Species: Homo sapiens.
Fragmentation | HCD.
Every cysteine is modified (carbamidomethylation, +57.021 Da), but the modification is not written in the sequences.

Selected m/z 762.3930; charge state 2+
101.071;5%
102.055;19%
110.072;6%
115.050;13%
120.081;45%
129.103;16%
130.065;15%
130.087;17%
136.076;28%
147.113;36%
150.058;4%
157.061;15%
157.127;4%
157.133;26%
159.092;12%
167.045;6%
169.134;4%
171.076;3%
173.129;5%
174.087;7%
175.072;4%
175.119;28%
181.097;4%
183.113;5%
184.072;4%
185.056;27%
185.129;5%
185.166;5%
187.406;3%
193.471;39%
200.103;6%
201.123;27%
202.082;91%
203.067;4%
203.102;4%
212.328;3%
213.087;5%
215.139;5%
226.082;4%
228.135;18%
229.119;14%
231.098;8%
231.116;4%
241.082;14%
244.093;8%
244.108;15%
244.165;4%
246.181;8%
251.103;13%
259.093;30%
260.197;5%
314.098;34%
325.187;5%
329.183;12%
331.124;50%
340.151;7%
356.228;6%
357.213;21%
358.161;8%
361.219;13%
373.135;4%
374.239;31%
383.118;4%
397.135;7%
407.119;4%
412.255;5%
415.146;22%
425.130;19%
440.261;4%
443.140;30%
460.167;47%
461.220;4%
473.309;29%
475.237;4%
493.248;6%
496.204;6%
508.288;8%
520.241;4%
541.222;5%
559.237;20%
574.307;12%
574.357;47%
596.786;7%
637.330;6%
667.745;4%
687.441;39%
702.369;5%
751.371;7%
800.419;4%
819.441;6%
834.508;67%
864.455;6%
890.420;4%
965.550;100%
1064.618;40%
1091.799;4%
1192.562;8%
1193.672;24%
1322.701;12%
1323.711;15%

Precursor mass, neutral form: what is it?
The neutral mass is 1522.771 Da, from (m/z − 1.00728) × 2.

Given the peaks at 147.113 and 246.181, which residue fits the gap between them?
Observed 99.068, residue mass 99.068, matched to valine (V).

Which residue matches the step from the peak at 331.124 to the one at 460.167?
The gap comes to 129.043. The residue that fits is glutamate (E), residue mass 129.043.

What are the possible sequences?
SNEEVMFLTVQVK
Est. probability: 0.99
Runners-up: none in contention

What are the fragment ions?
y1 (147.11); y2 (246.18); y3 (374.24); y4 (473.31); y5 (574.36); y6 (687.44); y7 (834.51); y8 (965.55); y9 (1064.62); y11 (1322.70); b2 (202.08); b3 (331.12); b4 (460.17); b5 (559.24); y1-H2O (129.10); y1-NH3 (130.09); y3-H2O (356.23); y3-NH3 (357.21); b2-H2O (184.07); b2-NH3 (185.06); b3-NH3 (314.10); b4-NH3 (443.14); b5-H2O (541.22); a2 (174.09); int. TV-CO (173.13); int. TV-H2O (183.11); int. TV (201.12); int. LT (215.14); int. NE-H2O (226.08); int. VQ (228.14); int. EV (229.12); int. EE-CO (231.10); int. VM (231.12); int. EE-H2O (241.08); int. NE (244.09); int. EE (259.09); int. TVQ (329.18); int. EEV-H2O (340.15); int. EEV (358.16); int. NEE (373.14); int. MFLT (493.25); imm. Q (101.07); imm. E (102.06); imm. F (120.08); y11 13C (1323.71)